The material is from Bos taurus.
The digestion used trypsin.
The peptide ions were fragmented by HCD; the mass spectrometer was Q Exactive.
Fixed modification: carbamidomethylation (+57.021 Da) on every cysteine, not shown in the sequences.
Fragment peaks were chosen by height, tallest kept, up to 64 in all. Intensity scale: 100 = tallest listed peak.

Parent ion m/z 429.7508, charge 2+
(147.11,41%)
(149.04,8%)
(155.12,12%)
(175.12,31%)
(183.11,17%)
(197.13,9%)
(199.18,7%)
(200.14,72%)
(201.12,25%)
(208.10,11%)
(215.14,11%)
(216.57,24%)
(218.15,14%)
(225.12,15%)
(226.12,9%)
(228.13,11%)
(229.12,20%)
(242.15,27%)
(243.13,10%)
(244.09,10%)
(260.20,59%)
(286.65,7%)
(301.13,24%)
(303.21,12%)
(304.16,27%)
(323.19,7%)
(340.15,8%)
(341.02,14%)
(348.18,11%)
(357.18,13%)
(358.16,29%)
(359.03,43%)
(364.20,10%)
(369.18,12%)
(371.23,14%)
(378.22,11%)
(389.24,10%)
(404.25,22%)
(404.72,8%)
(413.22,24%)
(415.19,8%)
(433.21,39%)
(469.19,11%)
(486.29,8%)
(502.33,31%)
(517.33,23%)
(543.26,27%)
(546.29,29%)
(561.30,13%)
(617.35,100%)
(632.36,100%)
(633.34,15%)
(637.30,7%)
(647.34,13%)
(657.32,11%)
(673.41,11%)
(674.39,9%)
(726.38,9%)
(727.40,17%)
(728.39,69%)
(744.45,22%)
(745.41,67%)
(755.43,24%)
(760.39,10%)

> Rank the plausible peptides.
LQDLELK - 0.99

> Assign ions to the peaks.
  147.11 y1
  225.12 b2-NH3
  242.15 b2
  260.20 y2
  340.15 b3-NH3
  357.18 b3
  358.16 internal DLE
  364.20 y6-H2O 2+
  371.23 y3-H2O
  389.24 y3
  502.33 y4
  617.35 y5
  727.40 y6-H2O
  728.39 y6-NH3
  745.41 y6
Probable co-eluting peptide: YHELPTLEER, 3+, precursor 429.55. Ions: y1 175.12, b2 301.13, y2 304.16, y3 433.21, b4 543.26, y4 546.29, y5 647.34